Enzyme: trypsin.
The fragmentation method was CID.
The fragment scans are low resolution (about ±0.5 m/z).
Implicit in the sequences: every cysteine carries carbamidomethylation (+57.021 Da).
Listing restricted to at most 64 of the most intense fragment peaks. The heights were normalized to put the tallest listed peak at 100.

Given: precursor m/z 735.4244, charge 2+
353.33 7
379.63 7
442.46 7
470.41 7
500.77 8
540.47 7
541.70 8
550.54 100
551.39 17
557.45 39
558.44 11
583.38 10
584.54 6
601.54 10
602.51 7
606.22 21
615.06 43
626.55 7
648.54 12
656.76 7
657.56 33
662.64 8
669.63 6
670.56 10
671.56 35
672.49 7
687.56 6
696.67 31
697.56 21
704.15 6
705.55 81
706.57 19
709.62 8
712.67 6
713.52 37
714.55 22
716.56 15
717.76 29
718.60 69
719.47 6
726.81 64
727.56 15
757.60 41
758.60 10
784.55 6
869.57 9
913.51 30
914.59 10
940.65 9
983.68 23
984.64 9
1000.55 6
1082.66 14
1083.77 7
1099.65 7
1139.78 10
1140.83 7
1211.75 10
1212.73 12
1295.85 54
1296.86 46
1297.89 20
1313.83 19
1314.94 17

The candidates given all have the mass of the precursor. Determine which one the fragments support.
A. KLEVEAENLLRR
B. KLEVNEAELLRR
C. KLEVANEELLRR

Option B. Matched b and y fragment ions: 13 for A, 17 for B and 14 for C.

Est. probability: 99%
Ions assigned:
550.54	y9^2
726.81	precursor-18^2
1295.85	b11
1296.86	b11 M+1
615.06	y10^2
757.60	y6
557.45	y4
713.52	b6
671.56	y11^2
913.51	b8
983.68	y8-17
714.55	b6 M+1
1082.66	y9-17
648.54	b11^2
558.44	y4 M+1
1139.78	b10
914.59	b8 M+1
758.60	y6 M+1
1211.75	y10-17
984.64	y8-17 M+1
869.57	y7-17
662.64	y11-18^2
1083.77	y9-17 M+1
353.33	b3-18
470.41	b4
442.46	a4
1099.65	y9
1140.83	b10 M+1
540.47	y4-17
669.63	y5-17
784.55	b7
1000.55	y8